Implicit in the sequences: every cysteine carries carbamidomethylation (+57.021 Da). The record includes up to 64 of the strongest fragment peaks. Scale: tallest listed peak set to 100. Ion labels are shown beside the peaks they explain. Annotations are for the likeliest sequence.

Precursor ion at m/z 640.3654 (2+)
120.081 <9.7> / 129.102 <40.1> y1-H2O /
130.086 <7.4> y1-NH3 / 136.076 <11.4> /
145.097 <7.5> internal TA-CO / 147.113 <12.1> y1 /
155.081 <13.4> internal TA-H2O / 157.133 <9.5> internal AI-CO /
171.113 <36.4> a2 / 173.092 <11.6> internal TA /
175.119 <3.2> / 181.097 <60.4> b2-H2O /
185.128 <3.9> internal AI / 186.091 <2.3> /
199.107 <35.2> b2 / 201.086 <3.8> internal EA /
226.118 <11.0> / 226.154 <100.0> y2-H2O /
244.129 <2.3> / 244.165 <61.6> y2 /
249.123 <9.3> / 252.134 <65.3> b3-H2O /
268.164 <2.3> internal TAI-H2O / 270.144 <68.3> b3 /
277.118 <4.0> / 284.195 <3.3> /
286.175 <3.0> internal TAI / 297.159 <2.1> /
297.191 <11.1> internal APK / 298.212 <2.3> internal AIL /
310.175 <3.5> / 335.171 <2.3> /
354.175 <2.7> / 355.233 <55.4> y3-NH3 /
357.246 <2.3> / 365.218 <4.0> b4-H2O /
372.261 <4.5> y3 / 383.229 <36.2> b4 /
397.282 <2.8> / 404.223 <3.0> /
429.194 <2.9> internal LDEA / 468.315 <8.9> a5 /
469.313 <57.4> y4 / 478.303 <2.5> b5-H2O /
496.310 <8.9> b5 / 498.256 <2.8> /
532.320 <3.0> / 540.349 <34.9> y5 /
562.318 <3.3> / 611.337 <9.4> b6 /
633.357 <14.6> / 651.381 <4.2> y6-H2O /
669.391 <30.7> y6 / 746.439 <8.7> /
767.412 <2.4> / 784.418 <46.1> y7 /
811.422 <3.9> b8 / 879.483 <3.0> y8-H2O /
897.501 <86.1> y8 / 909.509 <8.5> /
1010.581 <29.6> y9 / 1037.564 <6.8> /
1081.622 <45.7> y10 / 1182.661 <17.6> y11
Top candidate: PTAILDEAPKPK (prob. 99%)
Modified residues: none
Molecular formula: C58H98N14O18
Precursor mass error: -1.6 ppm
Bonds covered: 11 of 11
From protein: Splicing factor YJU2 (YJU2, Q9BW85)
Protein positions: 230-241
Species: Homo sapiens
Neutral mass: 1278.716 Da

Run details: Organism of origin: Homo sapiens. Dissociation method: HCD.